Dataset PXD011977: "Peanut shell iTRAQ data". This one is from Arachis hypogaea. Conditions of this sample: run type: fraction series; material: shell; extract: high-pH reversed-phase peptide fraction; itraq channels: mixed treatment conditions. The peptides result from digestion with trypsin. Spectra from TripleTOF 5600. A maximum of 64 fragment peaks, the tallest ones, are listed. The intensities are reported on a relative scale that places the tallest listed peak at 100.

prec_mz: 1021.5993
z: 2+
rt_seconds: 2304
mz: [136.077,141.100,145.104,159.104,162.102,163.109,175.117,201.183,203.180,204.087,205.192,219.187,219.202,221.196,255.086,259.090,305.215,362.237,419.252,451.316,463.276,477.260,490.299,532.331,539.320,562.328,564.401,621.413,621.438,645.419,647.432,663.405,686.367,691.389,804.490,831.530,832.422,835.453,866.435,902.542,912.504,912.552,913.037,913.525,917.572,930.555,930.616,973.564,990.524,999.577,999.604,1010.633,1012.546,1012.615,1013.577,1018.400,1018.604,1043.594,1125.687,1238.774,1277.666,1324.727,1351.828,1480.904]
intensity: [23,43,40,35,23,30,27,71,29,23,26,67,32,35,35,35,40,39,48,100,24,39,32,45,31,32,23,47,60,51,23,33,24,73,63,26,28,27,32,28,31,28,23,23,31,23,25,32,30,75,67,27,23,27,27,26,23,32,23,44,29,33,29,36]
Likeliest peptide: (itraq8)-GTVEIITPVELIK(itraq8), carrying a sodium ion in place of a proton (+21.982 Da) at an undetermined site (confidence 0.90)
Precursor neutral mass: 2041.184 Da
Assigned peaks: cleaved tag (305.215) | b1 (362.237) | y1 (451.316) | b2 (463.276) | y2 (564.401) | b4 (691.389) | b5 (804.490) | b6 (917.572) | precursor-H2O(2+) (1012.615) | b7 (1018.604) | y7 (1125.687) | y8 (1238.774) | y9 (1351.828) | y10 (1480.904)